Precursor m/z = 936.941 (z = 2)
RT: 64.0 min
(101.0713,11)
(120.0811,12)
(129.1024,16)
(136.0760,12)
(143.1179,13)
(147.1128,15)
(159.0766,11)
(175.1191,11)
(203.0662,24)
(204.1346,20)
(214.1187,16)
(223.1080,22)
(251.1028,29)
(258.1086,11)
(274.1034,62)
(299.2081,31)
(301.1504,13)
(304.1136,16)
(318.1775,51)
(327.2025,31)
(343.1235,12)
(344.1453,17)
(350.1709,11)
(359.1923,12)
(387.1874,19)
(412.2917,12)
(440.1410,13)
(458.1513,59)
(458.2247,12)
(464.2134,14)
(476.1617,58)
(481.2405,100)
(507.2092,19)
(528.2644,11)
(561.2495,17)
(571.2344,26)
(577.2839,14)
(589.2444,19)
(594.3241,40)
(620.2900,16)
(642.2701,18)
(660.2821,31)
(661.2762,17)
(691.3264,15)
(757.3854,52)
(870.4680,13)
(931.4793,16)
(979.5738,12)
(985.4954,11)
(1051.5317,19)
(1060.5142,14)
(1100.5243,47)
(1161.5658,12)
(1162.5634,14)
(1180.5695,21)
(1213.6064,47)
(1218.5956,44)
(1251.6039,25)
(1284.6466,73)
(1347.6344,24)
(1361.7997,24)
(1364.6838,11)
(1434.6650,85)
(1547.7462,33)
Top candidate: SDTGDIAIDDIYIYNGK (90%)
Modifications: none
Chemical formula: C82H125N19O31
Matched intensity: 58%
Backbone bonds with an ion: 14 of 16
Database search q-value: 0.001
Neutral mass: 1871.867 Da
Explained peaks: y1-H2O+ at 129.1024, imm Y at 136.0760, y1+ at 147.1128, internal TG at 159.0766, b2+ at 203.0662, y2+ at 204.1346, internal DTG at 274.1034, y3-NH3+ at 301.1504, b3+ at 304.1136, y3+ at 318.1775, b4-H2O+ at 343.1235, internal IDD at 344.1453, internal TGDI at 387.1874, b5-H2O+ at 458.1513, y4-NH3+ at 464.2134, b5+ at 476.1617, y4+ at 481.2405, internal DDIY at 507.2092, a6+ at 561.2495, b6-H2O+ at 571.2344, b6+ at 589.2444, y5+ at 594.3241, b7-H2O+ at 642.2701, b7+ at 660.2821, y6+ at 757.3854, y7+ at 870.4680, y8+ at 985.4954, y9+ at 1100.5243, y10+ at 1213.6064, y11+ at 1284.6466

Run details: The digesting enzyme was trypsin. Note that the instrument was Q Exactive HF.